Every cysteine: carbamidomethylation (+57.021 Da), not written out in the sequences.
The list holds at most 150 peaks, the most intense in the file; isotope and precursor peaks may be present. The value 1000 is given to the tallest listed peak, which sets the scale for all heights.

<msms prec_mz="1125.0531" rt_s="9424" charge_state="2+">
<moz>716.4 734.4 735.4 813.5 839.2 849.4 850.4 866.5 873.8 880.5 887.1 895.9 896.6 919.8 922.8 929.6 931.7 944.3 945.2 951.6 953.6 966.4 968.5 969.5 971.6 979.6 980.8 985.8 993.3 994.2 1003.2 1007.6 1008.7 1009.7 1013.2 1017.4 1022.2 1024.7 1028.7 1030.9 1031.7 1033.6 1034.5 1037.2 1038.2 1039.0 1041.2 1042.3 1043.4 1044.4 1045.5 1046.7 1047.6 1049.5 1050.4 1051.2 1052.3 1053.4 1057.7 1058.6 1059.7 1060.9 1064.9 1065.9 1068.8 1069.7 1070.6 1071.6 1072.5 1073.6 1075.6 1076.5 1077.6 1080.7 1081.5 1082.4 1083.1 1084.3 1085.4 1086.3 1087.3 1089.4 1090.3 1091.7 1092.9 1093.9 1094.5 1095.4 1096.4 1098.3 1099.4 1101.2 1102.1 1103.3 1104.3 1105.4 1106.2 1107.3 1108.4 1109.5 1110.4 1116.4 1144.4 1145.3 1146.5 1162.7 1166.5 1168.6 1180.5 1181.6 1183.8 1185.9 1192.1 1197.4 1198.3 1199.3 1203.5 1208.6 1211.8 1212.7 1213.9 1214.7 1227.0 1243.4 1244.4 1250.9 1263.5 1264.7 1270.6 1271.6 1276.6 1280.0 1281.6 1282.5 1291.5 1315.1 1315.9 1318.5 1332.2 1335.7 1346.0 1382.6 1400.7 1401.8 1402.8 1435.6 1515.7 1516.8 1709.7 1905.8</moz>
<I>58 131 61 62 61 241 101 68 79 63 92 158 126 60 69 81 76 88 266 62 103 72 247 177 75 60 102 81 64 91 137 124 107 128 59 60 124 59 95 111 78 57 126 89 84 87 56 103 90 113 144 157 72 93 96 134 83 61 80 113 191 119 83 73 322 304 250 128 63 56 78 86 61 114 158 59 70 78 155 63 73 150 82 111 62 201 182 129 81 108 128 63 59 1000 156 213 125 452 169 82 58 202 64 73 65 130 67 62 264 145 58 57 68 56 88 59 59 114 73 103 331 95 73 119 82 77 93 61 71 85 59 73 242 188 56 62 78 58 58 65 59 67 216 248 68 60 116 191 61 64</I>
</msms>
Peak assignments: 716.4 b7-H2O, 734.4 b7, 735.4 b7 iso1, 849.4 b8, 850.4 b8 iso1, 968.5 y11, 969.5 y11 iso1, 1033.6 b10, 1180.5 b11, 1181.6 b11 iso1, 1263.5 b12-H2O, 1264.7 b12-H2O iso1, 1281.6 b12, 1282.5 b12 iso1, 1400.7 y15, 1515.7 y16
Rank 1: SFDVDGLDPSFTPATGTPVVGGL
P(correct): 60%
Alternative assignments: none
Measured neutral mass: 2248.092 Da

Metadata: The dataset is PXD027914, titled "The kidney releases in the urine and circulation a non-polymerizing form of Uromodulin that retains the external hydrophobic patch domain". Origin (species): Homo sapiens. Sample conditions: method: Orbitrap Fusion Lumos, chymotrypsin digest, CID. The enzyme used for digestion was chymotrypsin. Note that fragmentation was by CID. The fragment scans are low resolution (about ±0.5 m/z).